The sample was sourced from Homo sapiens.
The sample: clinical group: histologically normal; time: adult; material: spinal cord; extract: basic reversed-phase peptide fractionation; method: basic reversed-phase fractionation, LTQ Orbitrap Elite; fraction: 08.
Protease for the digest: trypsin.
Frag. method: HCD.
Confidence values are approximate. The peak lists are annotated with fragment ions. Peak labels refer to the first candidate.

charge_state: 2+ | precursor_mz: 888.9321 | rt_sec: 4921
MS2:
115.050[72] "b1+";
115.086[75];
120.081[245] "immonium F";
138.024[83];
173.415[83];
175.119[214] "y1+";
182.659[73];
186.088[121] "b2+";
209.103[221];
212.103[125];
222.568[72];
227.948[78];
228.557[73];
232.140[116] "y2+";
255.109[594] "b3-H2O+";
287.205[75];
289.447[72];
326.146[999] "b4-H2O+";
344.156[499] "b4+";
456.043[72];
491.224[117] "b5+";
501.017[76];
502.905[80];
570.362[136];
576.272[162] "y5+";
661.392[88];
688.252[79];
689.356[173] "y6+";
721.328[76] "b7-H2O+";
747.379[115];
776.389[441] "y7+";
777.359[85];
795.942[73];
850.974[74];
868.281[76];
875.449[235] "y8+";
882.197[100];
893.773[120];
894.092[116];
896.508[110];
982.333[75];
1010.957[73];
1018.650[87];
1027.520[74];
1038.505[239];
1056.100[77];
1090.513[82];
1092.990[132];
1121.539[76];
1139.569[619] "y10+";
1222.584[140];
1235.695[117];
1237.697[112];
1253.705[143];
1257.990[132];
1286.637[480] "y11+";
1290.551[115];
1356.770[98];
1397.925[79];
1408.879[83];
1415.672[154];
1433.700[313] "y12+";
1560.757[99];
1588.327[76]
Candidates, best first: {"[Carbamyl]-AASAFFTYVSLSQEGR": 0.99}
PTMs: carbamylation on the N-terminus | Calculated mass: 1775.8479 Da | Precursor mass error: +1.0 ppm | Intensity explained: 54% | Bond coverage: 11 of 15 | Protein: Cytosolic acyl coenzyme A thioester hydrolase (ACOT7, O00154) | Species: Homo sapiens